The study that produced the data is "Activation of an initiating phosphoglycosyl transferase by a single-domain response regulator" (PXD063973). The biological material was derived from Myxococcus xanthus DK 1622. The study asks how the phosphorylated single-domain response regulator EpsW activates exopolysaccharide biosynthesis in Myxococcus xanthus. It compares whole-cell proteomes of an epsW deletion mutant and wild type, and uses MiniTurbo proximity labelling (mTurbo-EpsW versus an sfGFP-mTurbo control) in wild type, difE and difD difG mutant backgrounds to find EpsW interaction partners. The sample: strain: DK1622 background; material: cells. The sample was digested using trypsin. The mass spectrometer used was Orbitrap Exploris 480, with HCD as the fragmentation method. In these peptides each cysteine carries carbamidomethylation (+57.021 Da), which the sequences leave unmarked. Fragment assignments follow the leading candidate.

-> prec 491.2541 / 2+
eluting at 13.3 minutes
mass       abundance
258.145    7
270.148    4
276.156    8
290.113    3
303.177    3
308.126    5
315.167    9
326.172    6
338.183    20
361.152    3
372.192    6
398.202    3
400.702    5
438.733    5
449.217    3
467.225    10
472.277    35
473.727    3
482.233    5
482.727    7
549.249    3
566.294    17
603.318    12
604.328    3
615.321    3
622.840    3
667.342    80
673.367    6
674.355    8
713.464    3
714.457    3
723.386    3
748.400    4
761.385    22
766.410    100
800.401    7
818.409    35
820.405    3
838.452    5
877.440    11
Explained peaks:
- 766.410: y6
- 667.342: y5
- 338.183: y2
- 566.294: y4
- 877.440: y7-NH3
- 467.225: y3
- 315.167: b3
- 438.733: y7-H2O 2+
- 748.400: y6-H2O
- 449.217: y3-H2O
- 398.202: b4-H2O
Best candidate: SQVTVEYR, probability 0.99
Chemical formula: C42H68N12O15
Mass error: +1.0 ppm
Intensity explained: 54%
Protein match: S-adenosylmethionine synthase (metK, Q1CY83)
Taxon: Myxococcus xanthus